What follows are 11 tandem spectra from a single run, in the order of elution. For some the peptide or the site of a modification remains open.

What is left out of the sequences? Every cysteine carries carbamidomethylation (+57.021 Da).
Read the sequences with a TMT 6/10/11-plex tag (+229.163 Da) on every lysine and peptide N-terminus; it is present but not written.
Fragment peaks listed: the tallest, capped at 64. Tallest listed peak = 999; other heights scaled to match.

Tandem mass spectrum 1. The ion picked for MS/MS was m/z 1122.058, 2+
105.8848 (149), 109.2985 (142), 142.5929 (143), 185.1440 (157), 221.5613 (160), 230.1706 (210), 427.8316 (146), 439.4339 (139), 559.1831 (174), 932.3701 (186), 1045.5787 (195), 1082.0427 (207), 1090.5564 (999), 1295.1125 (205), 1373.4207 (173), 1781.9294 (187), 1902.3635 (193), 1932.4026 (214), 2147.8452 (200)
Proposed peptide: unidentified
Precursor neutral mass: 2242.101 Da

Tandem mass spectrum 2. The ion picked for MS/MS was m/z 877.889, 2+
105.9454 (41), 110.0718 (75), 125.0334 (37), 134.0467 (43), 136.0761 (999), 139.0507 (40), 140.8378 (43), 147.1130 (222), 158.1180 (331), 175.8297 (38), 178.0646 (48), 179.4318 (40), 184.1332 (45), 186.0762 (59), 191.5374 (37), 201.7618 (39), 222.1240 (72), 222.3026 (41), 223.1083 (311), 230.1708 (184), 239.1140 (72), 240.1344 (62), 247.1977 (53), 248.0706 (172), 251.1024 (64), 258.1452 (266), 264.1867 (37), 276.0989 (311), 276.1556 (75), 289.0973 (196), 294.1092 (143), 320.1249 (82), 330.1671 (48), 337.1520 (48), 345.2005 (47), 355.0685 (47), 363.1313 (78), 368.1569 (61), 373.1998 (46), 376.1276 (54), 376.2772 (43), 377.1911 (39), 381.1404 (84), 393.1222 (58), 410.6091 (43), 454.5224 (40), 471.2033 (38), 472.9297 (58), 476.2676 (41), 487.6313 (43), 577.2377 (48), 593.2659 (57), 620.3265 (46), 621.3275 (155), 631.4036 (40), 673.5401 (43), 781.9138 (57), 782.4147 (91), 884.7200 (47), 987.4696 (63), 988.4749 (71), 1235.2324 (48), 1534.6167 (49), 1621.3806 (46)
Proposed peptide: not identified
Precursor neutral mass: 1753.763 Da

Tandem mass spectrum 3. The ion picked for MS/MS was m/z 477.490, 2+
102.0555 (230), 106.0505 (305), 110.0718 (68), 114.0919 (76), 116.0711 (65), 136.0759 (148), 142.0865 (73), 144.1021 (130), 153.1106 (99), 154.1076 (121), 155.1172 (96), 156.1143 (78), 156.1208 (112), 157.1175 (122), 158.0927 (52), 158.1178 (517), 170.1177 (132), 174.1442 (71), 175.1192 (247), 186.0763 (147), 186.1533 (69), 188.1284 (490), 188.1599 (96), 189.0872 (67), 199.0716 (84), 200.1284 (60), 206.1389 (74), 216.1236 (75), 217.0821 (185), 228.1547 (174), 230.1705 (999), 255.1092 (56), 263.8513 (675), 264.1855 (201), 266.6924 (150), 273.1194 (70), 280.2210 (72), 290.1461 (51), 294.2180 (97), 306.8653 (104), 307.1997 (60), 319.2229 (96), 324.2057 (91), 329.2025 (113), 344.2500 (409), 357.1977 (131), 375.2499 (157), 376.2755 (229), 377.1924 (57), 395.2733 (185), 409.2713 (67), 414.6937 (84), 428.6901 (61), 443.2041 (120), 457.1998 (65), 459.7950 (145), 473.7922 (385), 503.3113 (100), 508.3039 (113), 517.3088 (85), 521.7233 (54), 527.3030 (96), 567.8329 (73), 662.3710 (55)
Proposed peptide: unassigned
Precursor neutral mass: 952.965 Da

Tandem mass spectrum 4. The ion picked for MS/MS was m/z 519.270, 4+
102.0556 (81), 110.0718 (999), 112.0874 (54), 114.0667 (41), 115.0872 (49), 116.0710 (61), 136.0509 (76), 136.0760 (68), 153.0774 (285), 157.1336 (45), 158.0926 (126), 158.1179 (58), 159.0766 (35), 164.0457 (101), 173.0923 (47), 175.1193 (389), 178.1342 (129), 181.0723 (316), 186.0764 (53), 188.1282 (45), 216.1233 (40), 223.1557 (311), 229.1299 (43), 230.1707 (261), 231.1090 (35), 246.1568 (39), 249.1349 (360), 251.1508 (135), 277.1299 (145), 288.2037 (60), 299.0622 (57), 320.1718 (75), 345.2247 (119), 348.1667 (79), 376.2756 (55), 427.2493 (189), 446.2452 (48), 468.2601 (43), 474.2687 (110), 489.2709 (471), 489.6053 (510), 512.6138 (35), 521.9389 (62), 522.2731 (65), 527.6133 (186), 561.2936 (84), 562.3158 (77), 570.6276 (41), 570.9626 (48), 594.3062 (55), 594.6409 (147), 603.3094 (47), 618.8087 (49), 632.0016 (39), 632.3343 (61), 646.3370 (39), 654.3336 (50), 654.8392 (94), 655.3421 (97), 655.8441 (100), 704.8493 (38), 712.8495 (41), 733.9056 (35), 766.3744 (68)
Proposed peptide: not identified
Precursor neutral mass: 2073.051 Da

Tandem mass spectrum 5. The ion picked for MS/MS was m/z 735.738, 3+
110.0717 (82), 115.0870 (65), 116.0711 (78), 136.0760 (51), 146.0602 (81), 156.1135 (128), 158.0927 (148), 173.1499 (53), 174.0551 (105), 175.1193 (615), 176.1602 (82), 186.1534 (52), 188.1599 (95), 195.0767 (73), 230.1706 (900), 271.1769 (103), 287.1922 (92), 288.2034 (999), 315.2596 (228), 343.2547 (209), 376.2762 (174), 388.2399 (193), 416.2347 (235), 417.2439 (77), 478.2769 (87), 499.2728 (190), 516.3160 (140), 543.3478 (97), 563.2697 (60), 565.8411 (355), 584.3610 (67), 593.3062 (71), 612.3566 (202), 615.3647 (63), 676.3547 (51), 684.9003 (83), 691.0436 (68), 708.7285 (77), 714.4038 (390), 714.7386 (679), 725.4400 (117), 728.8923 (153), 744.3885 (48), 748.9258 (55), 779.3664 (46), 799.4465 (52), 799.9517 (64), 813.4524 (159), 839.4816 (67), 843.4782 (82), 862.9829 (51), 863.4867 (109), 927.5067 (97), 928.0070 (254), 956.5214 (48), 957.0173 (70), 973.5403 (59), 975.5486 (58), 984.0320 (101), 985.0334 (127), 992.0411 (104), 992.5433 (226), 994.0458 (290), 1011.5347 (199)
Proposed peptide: GEM[Oxidation]LLNGDKQEVEIR - 99%
Intensity explained: 59%
Precursor neutral mass: 2204.192 Da
Residues whose order the peaks leave open: L5-D8, K9-E11
What each peak is:
110.0717 82 n/a
115.0870 65 n/a
116.0711 78 n/a
136.0760 51 n/a
146.0602 81 n/a
156.1135 128 n/a
158.0927 148 y1-NH3
173.1499 53 n/a
174.0551 105 n/a
175.1193 615 y1
176.1602 82 n/a
186.1534 52 n/a
188.1599 95 n/a
195.0767 73 n/a
230.1706 900 cleaved tag
271.1769 103 y2-NH3
287.1922 92 b1
288.2034 999 y2
315.2596 228 n/a
343.2547 209 n/a
376.2762 174 n/a
388.2399 193 a2
416.2347 235 b2
417.2439 77 y3
478.2769 87 n/a
499.2728 190 b3-CH4SO
516.3160 140 y4
543.3478 97 n/a
563.2697 60 b3
565.8411 355 y7²⁺
584.3610 67 n/a
593.3062 71 n/a
612.3566 202 b4-CH4SO
615.3647 63 int(KQE)
676.3547 51 b4
684.9003 83 n/a
691.0436 68 n/a
708.7285 77 n/a
714.4038 390 p-CH4SO³⁺
714.7386 679 p-CH4SO³⁺+i
725.4400 117 b5-CH4SO
728.8923 153 n/a
744.3885 48 n/a
748.9258 55 n/a
779.3664 46 n/a
799.4465 52 n/a
799.9517 64 n/a
813.4524 159 y12-NH3²⁺
839.4816 67 b6-CH4SO
843.4782 82 n/a
862.9829 51 n/a
863.4867 109 n/a
927.5067 97 n/a
928.0070 254 n/a
956.5214 48 n/a
957.0173 70 n/a
973.5403 59 n/a
975.5486 58 n/a
984.0320 101 n/a
985.0334 127 n/a
992.0411 104 n/a
992.5433 226 n/a
994.0458 290 n/a
1011.5347 199 b8-CH4SO

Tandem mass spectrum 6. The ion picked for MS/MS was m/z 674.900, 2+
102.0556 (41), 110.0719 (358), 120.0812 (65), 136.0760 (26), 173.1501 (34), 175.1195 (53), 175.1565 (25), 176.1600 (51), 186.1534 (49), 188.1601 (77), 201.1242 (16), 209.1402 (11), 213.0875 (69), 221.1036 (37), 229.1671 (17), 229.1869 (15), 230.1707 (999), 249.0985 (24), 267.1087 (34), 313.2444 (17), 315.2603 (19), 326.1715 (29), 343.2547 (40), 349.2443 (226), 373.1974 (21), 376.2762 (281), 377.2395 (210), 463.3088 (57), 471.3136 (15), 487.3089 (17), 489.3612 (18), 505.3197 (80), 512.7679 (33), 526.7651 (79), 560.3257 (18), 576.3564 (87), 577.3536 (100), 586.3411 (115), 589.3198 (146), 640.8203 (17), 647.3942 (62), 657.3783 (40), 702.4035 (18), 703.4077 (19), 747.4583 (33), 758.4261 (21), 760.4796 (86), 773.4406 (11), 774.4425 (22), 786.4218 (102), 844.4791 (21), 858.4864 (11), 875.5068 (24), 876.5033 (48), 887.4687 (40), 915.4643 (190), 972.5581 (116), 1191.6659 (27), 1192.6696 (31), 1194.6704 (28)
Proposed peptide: FPDLAAEK - 99%
Intensity explained: 55%
Precursor neutral mass: 1347.785 Da
Residues whose order the peaks leave open: none
What each peak is:
102.0556 41 immonium E
110.0719 358 n/a
120.0812 65 immonium F
136.0760 26 n/a
173.1501 34 n/a
175.1195 53 n/a
175.1565 25 n/a
176.1600 51 n/a
186.1534 49 n/a
188.1601 77 n/a
201.1242 16 n/a
209.1402 11 n/a
213.0875 69 n/a
221.1036 37 n/a
229.1671 17 n/a
229.1869 15 n/a
230.1707 999 cleaved tag
249.0985 24 n/a
267.1087 34 n/a
313.2444 17 n/a
315.2603 19 n/a
326.1715 29 int(PDL)
343.2547 40 n/a
349.2443 226 a1
373.1974 21 n/a
376.2762 281 y1
377.2395 210 b1
463.3088 57 n/a
471.3136 15 n/a
487.3089 17 y2-H2O
489.3612 18 n/a
505.3197 80 y2
512.7679 33 n/a
526.7651 79 n/a
560.3257 18 n/a
576.3564 87 y3
577.3536 100 n/a
586.3411 115 n/a
589.3198 146 b3
640.8203 17 n/a
647.3942 62 y4
657.3783 40 n/a
702.4035 18 b4
703.4077 19 n/a
747.4583 33 n/a
758.4261 21 n/a
760.4796 86 y5
773.4406 11 b5
774.4425 22 n/a
786.4218 102 n/a
844.4791 21 b6
858.4864 11 y6-NH3
875.5068 24 y6
876.5033 48 n/a
887.4687 40 n/a
915.4643 190 n/a
972.5581 116 y7
1191.6659 27 n/a
1192.6696 31 n/a
1194.6704 28 n/a

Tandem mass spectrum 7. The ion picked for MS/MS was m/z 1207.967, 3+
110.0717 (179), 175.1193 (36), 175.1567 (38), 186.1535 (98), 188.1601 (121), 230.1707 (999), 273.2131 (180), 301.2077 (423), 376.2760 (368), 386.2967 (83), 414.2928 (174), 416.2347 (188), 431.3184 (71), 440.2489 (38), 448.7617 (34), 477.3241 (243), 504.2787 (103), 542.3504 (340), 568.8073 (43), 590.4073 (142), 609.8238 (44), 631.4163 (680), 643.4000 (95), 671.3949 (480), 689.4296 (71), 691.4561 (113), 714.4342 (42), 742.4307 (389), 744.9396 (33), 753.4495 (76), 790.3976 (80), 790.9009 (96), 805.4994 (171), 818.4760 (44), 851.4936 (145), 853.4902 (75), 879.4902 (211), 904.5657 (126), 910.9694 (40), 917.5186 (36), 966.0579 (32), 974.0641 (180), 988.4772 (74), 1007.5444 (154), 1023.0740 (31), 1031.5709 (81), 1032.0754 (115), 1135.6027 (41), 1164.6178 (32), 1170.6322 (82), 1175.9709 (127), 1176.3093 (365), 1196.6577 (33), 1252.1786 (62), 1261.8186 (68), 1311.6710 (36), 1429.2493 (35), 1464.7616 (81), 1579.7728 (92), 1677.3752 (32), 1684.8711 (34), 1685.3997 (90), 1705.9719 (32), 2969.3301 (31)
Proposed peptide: unassigned
Precursor neutral mass: 3620.879 Da

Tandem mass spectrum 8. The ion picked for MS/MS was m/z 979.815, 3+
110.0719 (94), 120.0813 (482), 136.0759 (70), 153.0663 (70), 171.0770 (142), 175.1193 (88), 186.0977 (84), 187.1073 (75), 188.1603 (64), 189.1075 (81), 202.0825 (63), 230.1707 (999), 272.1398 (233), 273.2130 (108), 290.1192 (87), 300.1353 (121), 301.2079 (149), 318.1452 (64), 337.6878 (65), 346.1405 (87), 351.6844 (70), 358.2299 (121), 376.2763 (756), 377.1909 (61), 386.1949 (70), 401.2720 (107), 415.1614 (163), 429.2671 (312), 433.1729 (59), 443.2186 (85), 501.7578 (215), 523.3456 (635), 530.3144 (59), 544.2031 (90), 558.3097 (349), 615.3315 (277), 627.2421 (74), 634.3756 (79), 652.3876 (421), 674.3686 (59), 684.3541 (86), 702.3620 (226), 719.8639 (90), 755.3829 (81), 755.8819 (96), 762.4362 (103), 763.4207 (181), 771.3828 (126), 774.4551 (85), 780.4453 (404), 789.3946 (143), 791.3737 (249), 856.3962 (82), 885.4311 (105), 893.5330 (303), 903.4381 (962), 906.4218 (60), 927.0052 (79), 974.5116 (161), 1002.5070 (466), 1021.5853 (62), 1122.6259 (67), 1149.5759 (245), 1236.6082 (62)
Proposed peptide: unassigned
Precursor neutral mass: 2936.423 Da

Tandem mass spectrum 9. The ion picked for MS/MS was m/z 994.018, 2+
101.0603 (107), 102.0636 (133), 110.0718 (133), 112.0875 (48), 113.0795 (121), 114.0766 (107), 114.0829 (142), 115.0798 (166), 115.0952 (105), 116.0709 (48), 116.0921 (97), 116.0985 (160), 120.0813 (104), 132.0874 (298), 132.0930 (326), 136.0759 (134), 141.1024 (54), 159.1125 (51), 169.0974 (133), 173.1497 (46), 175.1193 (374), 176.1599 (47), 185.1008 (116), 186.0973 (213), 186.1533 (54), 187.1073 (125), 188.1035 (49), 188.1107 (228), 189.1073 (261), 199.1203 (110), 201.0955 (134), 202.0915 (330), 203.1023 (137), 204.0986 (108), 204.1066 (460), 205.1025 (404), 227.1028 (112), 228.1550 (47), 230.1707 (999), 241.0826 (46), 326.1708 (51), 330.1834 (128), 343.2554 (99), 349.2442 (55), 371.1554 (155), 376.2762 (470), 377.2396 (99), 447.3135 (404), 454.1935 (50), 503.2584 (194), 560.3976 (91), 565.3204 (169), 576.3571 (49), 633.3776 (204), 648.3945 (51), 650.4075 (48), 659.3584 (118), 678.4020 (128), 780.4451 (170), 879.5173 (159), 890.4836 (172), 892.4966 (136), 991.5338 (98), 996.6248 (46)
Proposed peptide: not identified
Precursor neutral mass: 1986.021 Da

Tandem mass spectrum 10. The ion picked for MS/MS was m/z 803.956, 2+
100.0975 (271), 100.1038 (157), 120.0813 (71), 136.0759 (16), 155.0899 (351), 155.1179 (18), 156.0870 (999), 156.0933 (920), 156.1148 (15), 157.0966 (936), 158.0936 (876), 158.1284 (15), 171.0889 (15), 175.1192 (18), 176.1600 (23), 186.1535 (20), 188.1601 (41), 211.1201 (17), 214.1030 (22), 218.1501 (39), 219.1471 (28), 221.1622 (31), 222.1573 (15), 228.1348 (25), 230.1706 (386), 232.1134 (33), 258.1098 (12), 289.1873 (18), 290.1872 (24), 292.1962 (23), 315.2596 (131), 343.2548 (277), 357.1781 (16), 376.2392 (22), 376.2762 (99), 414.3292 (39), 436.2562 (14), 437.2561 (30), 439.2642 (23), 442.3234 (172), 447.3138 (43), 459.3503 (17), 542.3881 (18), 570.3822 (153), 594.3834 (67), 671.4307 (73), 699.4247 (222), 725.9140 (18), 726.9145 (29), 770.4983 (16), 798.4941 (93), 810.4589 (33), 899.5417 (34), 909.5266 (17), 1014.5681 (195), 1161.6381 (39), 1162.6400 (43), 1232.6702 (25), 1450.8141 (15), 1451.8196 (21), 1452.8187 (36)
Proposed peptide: unidentified
Precursor neutral mass: 1605.897 Da

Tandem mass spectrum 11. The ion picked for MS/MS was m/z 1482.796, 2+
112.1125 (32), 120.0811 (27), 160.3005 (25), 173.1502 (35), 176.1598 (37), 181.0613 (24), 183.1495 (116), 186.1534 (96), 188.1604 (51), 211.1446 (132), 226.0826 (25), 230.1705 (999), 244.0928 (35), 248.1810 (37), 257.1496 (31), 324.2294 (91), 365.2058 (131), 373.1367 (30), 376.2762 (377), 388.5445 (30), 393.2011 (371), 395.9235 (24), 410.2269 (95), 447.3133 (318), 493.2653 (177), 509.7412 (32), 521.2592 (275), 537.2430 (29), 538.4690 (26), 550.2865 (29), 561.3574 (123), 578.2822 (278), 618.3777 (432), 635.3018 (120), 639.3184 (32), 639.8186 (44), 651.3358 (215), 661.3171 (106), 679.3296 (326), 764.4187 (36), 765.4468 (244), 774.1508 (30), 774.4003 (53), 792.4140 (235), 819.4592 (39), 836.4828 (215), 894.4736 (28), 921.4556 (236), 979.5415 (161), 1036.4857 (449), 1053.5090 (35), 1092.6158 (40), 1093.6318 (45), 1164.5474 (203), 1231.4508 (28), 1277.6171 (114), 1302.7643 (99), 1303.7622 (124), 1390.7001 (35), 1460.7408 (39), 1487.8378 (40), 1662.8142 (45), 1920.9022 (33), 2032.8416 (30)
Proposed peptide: no confident match
Precursor neutral mass: 2963.577 Da

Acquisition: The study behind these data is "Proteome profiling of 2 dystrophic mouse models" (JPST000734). The sample analysed here came from Mus musculus. The sample: strain: C57BL/6 background; material: tibialis anterior muscle; health: mixed: healthy and Duchenne muscular dystrophy models; time: 80 weeks of age; multiplexed genotypes: wild type, mdx, mdx52 (3 mice each); fraction: IEF fraction 41. Digest: trypsin. Instrument and fragmentation method: Q Exactive, HCD.